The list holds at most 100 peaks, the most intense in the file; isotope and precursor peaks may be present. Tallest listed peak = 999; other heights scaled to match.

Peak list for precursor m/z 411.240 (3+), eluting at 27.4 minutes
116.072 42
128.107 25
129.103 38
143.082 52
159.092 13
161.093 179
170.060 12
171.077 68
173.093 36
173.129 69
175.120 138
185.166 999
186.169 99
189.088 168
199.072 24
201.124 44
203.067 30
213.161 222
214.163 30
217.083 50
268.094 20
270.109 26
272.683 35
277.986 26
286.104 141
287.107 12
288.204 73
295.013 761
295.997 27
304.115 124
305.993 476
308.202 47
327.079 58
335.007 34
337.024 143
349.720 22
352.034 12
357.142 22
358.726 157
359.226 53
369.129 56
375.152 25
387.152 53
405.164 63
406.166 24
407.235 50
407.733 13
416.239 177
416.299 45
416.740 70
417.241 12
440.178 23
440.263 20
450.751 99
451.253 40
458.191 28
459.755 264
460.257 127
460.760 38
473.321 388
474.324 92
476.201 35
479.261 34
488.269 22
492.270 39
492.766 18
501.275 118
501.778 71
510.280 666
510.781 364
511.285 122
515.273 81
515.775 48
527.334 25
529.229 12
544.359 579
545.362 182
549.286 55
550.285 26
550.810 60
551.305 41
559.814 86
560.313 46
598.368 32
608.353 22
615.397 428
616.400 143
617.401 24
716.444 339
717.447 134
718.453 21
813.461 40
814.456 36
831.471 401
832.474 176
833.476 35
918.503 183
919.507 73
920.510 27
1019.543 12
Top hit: LVTSDTAAGKIR (confidence 99%)
Share of listed intensity explained: 79%; Source protein: E3 ubiquitin-protein ligase RNF135 (RNF135, Q8IUD6); Protein positions: 187-198; Taxon: Homo sapiens; Order taken from the database: none
Labelled peaks:
143.08,internal AA
161.09,internal TS-CO
171.08,internal TS-H2O
173.09,internal TA
173.13,internal VT-CO
175.12,y1
185.17,a2
186.17,a2 iso1
189.09,internal TS
199.07,internal DT-H2O
201.12,internal VT
203.07,internal SD
213.16,b2
214.16,b2 iso1
217.08,internal DT
272.68,y5(2+)
286.10,internal TSD-H2O
287.11,internal TSD-H2O iso1
288.20,y2
304.12,internal TSD
308.20,y6(2+)
349.72,y7-H2O(2+)
358.73,y7(2+)
359.23,y7(2+) iso1
375.15,internal SDTA
405.16,internal TSDT
406.17,internal TSDT iso1
407.24,y8-H2O(2+)
407.73,y8-H2O(2+) iso1
416.24,y8(2+)
416.30,y3
416.74,y8(2+) iso1
417.24,y8(2+) iso2
450.75,y9-H2O(2+)
451.25,y9-H2O(2+) iso1
459.76,y9(2+)
460.26,y9(2+) iso1
460.76,y9(2+) iso2
473.32,y4
474.32,y4 iso1
501.28,y10-H2O(2+)
501.78,y10-H2O(2+) iso1
510.28,y10(2+)
510.78,y10(2+) iso1
511.29,y10(2+) iso2
527.33,y5-NH3
544.36,y5
545.36,y5 iso1
550.81,y11-H2O(2+)
551.31,y11-NH3(2+)
559.81,y11(2+)
560.31,y11(2+) iso1
598.37,y6-NH3
615.40,y6
616.40,y6 iso1
617.40,y6 iso2
716.44,y7
717.45,y7 iso1
718.45,y7 iso2
813.46,y8-H2O
814.46,y8-H2O iso1
831.47,y8
832.47,y8 iso1
833.48,y8 iso2
918.50,y9
919.51,y9 iso1
920.51,y9 iso2
1019.54,y10

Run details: The specimen is from Homo sapiens. Proteins were subjected to digestion with trypsin. The spectra were recorded with HCD fragmentation.